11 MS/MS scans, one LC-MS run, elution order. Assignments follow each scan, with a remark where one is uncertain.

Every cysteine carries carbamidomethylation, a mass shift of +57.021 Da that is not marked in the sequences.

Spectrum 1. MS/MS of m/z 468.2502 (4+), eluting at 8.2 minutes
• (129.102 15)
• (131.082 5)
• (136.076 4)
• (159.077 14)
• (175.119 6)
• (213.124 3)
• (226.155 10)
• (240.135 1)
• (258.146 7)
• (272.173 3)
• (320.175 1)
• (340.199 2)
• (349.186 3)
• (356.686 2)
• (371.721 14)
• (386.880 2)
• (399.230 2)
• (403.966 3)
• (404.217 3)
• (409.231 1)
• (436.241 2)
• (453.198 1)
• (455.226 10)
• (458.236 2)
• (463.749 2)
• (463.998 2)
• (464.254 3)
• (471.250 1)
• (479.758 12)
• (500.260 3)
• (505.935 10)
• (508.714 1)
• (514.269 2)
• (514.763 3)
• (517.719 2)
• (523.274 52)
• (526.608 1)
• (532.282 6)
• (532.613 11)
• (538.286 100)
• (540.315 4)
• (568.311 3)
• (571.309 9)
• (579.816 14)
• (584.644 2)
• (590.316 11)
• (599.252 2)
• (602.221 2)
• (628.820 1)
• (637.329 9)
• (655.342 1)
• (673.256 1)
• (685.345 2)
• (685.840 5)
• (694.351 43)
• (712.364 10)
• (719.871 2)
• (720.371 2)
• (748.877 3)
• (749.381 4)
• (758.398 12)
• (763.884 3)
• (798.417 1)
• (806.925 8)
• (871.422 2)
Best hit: no reliable match

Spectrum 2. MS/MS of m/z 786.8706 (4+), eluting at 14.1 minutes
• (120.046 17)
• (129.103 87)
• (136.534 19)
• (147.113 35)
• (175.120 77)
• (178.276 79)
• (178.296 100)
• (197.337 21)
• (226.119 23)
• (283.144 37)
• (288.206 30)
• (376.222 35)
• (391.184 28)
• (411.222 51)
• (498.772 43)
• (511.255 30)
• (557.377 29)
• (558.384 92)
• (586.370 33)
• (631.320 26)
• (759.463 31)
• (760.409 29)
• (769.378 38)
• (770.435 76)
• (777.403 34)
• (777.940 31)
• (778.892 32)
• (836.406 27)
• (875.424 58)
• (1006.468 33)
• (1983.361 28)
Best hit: no peptide assigned

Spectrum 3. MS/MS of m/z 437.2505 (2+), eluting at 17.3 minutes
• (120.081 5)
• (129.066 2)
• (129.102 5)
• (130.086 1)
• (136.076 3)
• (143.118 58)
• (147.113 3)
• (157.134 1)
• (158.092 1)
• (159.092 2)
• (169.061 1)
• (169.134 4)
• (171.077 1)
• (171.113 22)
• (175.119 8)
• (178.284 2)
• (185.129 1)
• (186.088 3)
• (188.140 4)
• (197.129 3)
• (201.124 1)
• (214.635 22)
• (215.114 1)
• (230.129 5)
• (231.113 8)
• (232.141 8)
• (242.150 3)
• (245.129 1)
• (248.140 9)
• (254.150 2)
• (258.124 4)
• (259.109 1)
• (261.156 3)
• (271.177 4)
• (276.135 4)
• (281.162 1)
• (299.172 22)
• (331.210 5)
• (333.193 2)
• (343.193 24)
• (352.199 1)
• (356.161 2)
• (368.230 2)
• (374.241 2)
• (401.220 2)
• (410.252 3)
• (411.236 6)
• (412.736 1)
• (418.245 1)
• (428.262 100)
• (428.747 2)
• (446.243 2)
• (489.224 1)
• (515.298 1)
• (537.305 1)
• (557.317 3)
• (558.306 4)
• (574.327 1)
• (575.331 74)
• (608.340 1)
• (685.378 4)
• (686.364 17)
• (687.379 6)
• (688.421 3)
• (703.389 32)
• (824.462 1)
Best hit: GLQVLMGR, speculative
Interpreted peaks: [(143.12, "a2"), (158.09, "y1-NH3"), (171.11, "b2"), (175.12, "y1"), (215.11, "y2-NH3"), (232.14, "y2"), (242.15, "int LQ"), (271.18, "a3"), (281.16, "b3-H2O"), (299.17, "b3"), (352.20, "y6++"), (401.22, "int VLMG"), (558.31, "y5-NH3"), (575.33, "y5"), (686.36, "y6-NH3"), (703.39, "y6")]

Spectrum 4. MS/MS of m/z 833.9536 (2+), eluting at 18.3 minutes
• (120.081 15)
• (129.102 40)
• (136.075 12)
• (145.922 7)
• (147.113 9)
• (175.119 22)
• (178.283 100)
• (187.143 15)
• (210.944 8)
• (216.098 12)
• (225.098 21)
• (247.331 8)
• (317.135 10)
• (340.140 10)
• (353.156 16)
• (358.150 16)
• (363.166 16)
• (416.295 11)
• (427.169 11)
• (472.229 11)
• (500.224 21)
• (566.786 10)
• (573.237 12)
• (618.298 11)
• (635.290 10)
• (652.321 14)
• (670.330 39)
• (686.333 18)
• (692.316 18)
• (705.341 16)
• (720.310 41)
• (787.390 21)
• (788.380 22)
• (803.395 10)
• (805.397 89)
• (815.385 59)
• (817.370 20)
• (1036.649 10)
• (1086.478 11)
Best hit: no peptide assigned

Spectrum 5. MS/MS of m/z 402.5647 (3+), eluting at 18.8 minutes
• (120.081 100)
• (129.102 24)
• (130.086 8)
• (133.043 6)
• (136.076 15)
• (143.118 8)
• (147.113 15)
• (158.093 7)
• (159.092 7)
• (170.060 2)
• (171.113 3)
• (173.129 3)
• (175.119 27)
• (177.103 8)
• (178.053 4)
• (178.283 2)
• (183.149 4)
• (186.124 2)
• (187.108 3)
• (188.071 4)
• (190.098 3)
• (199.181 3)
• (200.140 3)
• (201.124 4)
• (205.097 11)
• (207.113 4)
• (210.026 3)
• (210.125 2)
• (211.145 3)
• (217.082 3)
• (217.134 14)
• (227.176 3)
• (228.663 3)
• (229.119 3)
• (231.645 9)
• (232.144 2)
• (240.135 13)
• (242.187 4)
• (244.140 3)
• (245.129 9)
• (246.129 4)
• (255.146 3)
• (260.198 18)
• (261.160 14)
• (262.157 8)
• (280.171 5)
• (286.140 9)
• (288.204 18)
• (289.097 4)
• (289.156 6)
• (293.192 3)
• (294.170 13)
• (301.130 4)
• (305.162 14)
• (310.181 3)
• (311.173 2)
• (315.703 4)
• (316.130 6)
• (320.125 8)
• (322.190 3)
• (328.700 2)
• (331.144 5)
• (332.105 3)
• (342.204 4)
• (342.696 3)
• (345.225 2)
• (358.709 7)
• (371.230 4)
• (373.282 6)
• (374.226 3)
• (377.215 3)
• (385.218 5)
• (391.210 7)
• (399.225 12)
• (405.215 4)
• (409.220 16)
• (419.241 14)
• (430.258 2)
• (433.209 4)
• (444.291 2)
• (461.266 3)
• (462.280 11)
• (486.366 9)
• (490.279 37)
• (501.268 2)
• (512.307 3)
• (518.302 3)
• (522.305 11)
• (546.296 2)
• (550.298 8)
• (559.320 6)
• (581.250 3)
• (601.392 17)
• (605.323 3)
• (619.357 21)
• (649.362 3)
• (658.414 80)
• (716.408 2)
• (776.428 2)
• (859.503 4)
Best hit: no reliable match
Some peaks fit a peptide that may have been co-isolated: FGDLILK (2+, m/z 403.24): y1 147.11, b2 205.10, y2 260.20, b3 320.13, y3 373.28, b4 433.21, y4 486.37, b5 546.30, y5 601.39, y6 658.41

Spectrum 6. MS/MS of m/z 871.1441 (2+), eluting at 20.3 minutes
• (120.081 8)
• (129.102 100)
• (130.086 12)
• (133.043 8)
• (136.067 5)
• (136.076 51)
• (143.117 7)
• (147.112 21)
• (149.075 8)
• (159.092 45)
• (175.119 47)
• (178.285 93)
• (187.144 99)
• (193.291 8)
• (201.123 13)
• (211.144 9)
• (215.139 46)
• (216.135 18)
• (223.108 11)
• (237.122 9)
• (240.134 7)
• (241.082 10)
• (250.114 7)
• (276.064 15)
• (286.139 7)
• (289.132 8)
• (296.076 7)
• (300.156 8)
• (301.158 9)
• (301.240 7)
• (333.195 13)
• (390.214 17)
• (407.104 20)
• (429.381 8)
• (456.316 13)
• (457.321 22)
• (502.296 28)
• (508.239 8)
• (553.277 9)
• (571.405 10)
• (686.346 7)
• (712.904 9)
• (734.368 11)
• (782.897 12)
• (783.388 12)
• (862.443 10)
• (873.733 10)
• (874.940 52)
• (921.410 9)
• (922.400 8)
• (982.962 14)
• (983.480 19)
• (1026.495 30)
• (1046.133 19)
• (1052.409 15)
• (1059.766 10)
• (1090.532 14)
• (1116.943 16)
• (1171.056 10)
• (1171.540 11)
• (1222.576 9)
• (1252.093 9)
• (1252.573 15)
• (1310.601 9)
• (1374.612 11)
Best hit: unidentified

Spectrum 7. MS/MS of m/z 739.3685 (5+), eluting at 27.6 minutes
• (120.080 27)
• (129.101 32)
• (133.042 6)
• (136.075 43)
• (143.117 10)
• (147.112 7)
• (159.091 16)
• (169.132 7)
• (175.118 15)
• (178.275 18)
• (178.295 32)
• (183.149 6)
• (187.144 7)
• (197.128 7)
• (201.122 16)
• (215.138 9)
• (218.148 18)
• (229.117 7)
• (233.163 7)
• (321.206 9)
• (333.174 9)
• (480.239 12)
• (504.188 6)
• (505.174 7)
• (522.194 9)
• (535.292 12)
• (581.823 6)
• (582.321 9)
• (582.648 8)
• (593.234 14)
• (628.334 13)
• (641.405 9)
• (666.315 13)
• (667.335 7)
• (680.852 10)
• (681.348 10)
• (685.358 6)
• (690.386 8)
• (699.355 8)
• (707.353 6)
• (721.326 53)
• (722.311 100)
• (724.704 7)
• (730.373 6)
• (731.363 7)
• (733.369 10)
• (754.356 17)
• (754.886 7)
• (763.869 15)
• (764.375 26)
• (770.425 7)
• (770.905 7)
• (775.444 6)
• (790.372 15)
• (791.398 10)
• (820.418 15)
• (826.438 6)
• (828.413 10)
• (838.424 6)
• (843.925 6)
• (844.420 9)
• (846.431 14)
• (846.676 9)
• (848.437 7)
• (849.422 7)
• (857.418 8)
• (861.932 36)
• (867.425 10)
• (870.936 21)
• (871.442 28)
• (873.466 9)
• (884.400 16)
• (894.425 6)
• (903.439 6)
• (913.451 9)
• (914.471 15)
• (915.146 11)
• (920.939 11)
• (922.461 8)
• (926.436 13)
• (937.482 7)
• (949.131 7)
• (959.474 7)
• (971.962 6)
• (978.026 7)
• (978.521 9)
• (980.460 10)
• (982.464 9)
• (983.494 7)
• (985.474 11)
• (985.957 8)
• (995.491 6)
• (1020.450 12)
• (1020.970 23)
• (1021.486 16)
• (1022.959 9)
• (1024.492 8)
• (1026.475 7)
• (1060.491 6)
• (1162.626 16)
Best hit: unknown

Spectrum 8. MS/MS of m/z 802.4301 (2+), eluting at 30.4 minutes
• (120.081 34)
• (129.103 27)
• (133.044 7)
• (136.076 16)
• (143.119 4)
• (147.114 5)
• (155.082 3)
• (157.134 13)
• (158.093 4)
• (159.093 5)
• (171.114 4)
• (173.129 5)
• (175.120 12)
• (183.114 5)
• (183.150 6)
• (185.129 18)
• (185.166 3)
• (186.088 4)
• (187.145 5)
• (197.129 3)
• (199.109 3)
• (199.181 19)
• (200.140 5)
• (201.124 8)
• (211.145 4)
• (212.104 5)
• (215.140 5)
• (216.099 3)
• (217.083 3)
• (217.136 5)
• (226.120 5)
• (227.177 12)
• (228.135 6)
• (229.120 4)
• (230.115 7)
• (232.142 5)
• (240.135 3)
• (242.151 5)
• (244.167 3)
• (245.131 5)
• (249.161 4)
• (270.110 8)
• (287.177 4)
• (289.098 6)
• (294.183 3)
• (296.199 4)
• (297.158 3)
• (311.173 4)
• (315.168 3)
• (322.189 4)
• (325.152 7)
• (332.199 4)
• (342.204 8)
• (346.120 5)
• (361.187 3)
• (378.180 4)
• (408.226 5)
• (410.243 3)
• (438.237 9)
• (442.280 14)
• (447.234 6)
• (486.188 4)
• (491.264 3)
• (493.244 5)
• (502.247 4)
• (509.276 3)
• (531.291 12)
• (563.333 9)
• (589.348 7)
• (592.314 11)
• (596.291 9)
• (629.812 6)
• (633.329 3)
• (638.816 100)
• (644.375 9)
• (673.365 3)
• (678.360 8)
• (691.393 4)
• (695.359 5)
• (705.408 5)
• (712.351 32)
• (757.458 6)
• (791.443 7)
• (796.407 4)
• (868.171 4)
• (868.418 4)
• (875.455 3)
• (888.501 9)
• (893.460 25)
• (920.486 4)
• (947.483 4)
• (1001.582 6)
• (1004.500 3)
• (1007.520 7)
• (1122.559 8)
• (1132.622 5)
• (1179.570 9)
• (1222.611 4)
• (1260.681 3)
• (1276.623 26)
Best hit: no peptide assigned
Some peaks fit a peptide that may have been co-isolated: NACQMLMILGLEGR (2+, m/z 803.40): y1 175.12, b2 186.09, y2 232.14, b3 346.12, y5 531.29, y6 644.38, y7 757.46, y8 888.50, y9 1001.58, y10 1132.62, y11 1260.68

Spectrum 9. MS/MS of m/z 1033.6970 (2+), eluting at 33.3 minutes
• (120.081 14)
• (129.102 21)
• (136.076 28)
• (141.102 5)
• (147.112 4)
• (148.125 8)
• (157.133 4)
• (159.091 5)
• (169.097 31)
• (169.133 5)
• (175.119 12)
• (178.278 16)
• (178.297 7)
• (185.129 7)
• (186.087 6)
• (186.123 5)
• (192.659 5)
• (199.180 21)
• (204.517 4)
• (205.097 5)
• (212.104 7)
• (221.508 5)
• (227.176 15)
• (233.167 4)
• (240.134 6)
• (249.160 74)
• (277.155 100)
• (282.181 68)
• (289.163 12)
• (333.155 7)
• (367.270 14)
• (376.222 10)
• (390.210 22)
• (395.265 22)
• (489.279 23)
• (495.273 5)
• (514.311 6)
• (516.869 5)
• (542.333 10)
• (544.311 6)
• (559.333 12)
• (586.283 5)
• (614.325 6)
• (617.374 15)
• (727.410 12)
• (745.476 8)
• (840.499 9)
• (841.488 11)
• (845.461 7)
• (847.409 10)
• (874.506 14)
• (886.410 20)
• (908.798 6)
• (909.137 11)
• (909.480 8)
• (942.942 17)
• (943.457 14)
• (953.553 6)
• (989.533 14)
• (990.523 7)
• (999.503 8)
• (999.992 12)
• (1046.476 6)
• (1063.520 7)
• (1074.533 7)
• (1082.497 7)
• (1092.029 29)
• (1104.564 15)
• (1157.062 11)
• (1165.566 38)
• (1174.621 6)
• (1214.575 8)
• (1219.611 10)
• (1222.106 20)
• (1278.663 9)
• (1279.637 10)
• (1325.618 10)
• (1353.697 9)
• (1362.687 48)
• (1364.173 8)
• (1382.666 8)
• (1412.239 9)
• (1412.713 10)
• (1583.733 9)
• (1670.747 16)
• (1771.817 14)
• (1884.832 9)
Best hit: unidentified
Some peaks fit a peptide that may have been co-isolated: IYVPALIFGQLLTSSNYDDDEKKVTGGR (3+, m/z 1033.87): y1 175.12, b2 277.16, y3 289.16, b3 376.22, y4 390.21, y5 489.28, b5 544.31, y6 617.37, y8 874.51, y9 989.53, y10 1104.56, y14 1583.73, y16 1771.82

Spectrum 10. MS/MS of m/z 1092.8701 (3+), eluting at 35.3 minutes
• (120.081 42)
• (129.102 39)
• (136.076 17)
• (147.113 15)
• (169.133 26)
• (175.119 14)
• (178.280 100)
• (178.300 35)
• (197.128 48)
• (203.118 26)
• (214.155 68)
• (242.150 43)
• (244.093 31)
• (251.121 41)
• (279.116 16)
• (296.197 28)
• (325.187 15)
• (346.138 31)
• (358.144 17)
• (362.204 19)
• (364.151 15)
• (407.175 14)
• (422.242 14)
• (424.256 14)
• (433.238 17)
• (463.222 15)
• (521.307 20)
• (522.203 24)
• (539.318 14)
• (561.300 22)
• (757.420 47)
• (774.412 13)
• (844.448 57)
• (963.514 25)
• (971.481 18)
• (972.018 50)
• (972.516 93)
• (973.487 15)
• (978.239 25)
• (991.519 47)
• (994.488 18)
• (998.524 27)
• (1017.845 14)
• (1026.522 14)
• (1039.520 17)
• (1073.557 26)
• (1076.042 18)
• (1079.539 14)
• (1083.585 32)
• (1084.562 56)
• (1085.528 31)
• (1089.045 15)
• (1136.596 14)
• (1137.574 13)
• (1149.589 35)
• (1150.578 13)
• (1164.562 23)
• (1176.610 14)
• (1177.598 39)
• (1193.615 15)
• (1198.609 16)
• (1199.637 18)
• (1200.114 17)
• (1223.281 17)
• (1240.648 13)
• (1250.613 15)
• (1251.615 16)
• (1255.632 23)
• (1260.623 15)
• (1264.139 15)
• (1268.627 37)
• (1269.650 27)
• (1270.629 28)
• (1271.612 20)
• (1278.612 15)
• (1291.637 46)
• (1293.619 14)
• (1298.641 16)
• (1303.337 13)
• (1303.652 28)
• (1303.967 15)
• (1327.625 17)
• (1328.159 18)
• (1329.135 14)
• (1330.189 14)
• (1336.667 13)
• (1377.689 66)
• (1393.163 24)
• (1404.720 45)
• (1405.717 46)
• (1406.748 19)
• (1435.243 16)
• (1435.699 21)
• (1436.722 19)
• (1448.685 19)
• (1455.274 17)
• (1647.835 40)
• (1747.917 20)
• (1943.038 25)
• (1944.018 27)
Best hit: unassigned
Some peaks fit a peptide that may have been co-isolated: QIPVVGSVLNWFSPVQASQK (2+, m/z 1092.60): y1 147.11, b2 242.15, y3 362.20, y4 433.24, y5 561.30, y7 757.42, y8 844.45, y9 991.52, y10 1177.60, y11 1291.64, y12 1404.72, y18 1943.04

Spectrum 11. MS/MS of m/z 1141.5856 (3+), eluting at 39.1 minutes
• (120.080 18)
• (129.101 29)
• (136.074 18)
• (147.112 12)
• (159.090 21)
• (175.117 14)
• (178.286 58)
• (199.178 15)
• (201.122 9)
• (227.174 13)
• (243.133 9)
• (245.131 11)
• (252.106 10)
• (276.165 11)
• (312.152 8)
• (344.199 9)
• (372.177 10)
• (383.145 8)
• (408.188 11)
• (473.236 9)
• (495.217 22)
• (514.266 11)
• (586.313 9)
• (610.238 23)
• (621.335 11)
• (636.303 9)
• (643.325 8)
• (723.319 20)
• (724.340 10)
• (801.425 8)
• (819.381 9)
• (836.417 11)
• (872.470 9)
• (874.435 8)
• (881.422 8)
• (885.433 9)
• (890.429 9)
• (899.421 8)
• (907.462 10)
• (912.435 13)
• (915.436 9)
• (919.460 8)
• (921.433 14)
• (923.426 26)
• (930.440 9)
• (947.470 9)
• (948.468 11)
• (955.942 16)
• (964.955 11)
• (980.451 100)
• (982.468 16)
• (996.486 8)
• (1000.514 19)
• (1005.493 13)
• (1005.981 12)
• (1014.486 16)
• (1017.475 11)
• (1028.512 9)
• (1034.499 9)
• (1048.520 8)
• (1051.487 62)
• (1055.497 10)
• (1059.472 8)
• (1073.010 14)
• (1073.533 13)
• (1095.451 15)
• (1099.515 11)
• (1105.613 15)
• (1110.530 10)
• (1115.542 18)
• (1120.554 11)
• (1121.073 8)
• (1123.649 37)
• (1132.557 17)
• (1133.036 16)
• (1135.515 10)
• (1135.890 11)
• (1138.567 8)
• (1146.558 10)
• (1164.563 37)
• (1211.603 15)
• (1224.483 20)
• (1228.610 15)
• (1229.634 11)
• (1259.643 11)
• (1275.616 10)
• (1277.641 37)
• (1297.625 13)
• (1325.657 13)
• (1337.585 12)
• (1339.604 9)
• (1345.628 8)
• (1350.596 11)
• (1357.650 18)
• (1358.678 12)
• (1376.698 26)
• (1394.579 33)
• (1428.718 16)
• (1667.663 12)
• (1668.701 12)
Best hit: no confident match

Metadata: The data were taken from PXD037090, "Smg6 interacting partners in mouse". Species sampled: Mus musculus. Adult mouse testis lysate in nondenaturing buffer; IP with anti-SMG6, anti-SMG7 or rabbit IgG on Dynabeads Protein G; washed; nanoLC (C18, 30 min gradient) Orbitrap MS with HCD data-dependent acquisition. Sample details: material: chromatoid body from testis; genotype: control (Smg6 floxed, Ngn3-Cre negative); extract: DDX4 immunoprecipitation (chromatoid body isolation). Enzyme: trypsin. The instrument in this experiment was LTQ Orbitrap Elite; ions were fragmented by HCD.